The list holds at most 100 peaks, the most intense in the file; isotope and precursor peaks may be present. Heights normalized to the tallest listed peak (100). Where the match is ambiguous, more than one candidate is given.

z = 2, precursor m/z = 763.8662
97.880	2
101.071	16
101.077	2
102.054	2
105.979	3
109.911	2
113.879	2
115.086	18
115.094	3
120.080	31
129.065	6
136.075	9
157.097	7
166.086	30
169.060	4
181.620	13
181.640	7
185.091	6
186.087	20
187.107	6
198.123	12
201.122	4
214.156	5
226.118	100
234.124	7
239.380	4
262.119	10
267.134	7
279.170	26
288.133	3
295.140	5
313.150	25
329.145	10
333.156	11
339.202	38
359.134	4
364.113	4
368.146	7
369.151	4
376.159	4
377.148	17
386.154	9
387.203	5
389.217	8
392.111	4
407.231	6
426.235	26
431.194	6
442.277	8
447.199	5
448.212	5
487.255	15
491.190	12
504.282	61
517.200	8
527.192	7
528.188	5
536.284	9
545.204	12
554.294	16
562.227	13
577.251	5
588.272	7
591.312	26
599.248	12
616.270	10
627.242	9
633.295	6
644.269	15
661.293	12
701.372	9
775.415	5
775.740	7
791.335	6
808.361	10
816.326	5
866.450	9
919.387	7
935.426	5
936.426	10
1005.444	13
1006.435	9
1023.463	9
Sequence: ANFNDVFGASPQLF
Certainty: 99%
Mods: none
Molecular formula: C71H99N17O21
Intensity explained: 56%
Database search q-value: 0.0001
Neutral mass: 1525.718 Da
What each peak is: 101.071 (immonium Q); 120.080 (immonium F); 166.086 (y1); 169.060 (b2-NH3); 186.087 (b2); 279.170 (y2); 295.140 (int. SPQ-H2O); 313.150 (int. SPQ); 329.145 (int. NDV); 333.156 (b3); 339.202 (int. PQL); 376.159 (int. NFN); 377.148 (int. FND); 389.217 (y3-H2O); 407.231 (y3); 426.235 (int. SPQL); 447.199 (b4); 487.255 (y4-NH3); 491.190 (int. NFND); 504.282 (y4); 545.204 (b5-NH3); 562.227 (b5); 591.312 (y5); 633.295 (a6); 644.269 (b6-NH3); 661.293 (b6); 701.372 (y7-H2O); 791.335 (b7-NH3); 808.361 (b7); 866.450 (y8); 919.387 (b9-NH3); 936.426 (b9); 1005.444 (b10-H2O); 1023.463 (b10)

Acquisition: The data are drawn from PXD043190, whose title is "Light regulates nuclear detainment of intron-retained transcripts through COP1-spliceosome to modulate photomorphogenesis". This one is from Arabidopsis thaliana. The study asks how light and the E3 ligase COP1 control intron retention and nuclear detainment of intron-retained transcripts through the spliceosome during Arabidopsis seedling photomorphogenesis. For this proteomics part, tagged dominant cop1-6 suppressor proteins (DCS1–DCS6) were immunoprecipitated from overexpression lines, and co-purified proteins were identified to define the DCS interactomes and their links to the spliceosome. For digestion, trypsin was used. Mass spectrometer Orbitrap Fusion, fragmentation HCD.